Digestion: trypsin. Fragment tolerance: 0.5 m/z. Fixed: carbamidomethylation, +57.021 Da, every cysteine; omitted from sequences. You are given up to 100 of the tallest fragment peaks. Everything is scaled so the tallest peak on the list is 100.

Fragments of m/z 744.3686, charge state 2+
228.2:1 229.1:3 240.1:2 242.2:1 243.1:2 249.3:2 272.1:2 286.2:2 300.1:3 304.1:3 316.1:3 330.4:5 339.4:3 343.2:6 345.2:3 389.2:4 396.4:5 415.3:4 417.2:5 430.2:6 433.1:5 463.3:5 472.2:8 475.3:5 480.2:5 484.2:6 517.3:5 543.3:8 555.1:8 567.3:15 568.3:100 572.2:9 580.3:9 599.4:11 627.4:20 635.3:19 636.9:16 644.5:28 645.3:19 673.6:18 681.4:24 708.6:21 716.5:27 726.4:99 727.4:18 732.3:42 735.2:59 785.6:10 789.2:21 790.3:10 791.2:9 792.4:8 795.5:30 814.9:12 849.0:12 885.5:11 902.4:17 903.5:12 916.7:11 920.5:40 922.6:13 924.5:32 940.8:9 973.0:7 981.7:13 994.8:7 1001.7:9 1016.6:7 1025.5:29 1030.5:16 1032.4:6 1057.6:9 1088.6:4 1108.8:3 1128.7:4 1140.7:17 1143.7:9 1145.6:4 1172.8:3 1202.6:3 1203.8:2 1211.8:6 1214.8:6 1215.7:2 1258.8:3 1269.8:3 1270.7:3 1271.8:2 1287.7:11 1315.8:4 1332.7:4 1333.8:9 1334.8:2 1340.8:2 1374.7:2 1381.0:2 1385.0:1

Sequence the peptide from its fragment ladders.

The neutral mass is 1486.723 Da for the 2+ precursor at m/z 744.3686.

y ions: C-terminus first, starting mass water plus a proton (19.018):
y 286.2: +267.2 = residues left unassigned
y 343.2: +57.0 = G
y 568.3: +225.1 = maybe K/Q + P; order not shown
y 681.4: +113.1 = L/I
y 795.5: +114.1 = N
y 924.5: +129.0 = E
y 1025.5: +101.0 = T
y 1140.7: +115.2 = D
y 1287.7: +147.0 = F
y 1374.7: +87.0 = S
The last y ion falls 113.0 short of MH+, which corresponds to L/I

The b-ion series, read from the N-terminus, with a start of 1.007 (one proton):
b 463.3: +462.3 = residues left unassigned
b 920.5: +457.2 = residues left unassigned
b 1145.6: +225.1 = maybe K/Q + P; order not shown
b 1202.6: +57.0 = G
b 1333.8: +131.2 = M
(MH+ - H2O) less the final b ion: 135.9 = residues left unassigned

Reading, N- to C-terminus: LSFDTENL<gap 225.1>GM<gap 135.9> (unresolved stretches are given as masses). Any L could be I.

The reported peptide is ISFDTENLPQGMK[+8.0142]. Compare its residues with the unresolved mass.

225.1: PQ, 225.111 by calculation
135.9: K[+8.0142], 136.109 by calculation
Peptide mass: 1486.722 Da (calculated).

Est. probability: 99%
Interpreted peaks: y2 = 286.2 | y3 = 343.2 | b4 = 463.3 | y5 = 568.3 | y11++ = 644.5 | y6 = 681.4 | p-H2O++ = 735.2 | y7 = 795.5 | b8-H2O = 902.4 | b8-H2O iso1 = 903.5 | b8 = 920.5 | y8 = 924.5 | y9 = 1025.5 | b10-NH3 = 1128.7 | y10 = 1140.7 | b10 = 1145.6 | b11 = 1202.6 | b11 iso1 = 1203.8 | y11 = 1287.7 | b12 = 1333.8 | b12 iso1 = 1334.8 | y12 = 1374.7